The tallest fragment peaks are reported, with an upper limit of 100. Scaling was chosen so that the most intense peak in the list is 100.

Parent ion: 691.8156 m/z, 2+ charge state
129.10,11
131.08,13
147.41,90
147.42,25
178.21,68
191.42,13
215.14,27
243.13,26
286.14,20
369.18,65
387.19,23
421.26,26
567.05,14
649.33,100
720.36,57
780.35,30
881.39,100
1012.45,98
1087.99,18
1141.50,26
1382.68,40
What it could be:
1. IEQMTDEDVFR (99%)
PTMs: none
Share of listed intensity explained: 34%
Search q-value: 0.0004
Protein match: Uncharacterized protein LOC113505196 (LOC113505196, A0A7E5WSM7)
Residues: 1973-1983
Observed mass: 1381.617 Da
Stretches of unproven order: I1-E2, D6-D8, V9-R11
Fragment matches:
421.26	y3
780.35	y6
881.39	y7
1012.45	y8
243.13	b2
215.14	a2

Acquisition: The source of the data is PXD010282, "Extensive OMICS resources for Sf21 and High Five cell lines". The study covers Spodoptera frugiperda and Trichoplusia ni. Experimental condition: strain: High Five; material: cells; extract: tryptic peptides, high pH reversed-phase prefractionated; method: MaxQuant Andromeda peak list, HCD FTMS. The proteins were cleaved with trypsin. These are deconvoluted peaks, so an ion of higher charge, the precursor included, can appear at its 1+ m/z.